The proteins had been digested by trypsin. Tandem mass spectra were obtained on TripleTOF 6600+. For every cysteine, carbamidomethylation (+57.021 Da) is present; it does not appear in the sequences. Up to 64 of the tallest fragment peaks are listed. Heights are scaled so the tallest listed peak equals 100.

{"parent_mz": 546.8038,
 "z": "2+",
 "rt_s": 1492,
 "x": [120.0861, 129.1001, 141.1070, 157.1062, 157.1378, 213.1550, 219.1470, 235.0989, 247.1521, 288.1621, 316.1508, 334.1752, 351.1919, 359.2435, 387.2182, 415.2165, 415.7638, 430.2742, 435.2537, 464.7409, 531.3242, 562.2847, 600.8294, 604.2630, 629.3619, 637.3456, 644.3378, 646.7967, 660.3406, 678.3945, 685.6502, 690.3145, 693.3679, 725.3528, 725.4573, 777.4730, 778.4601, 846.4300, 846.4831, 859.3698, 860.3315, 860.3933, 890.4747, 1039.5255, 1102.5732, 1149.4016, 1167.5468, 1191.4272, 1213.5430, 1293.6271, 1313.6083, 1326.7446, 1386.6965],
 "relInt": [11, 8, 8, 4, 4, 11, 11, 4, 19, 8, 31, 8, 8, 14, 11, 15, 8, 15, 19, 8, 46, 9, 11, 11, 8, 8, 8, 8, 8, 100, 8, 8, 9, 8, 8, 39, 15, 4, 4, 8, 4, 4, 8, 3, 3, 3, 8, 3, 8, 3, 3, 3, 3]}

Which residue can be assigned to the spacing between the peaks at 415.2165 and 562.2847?
The gap is 147.0682, which matches phenylalanine (F), residue mass 147.0684.

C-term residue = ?
R (arginine).

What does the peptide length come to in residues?
It contains 10 residues.

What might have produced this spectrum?
SDLVFTAALR (confidence 0.99)

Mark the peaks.
b3 316.1508, y3 359.2435, b4 415.2165, y4 430.2742, y5 531.3242, b5 562.2847, y6 678.3945, y7 777.4730

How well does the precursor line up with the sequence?
Calc. m/z 546.8060, error -4.1 ppm.

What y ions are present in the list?
y3, y4, y5, y6 and y7.

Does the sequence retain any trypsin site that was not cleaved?
Missed cleavages: none.

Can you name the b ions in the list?
b3, b4 and b5.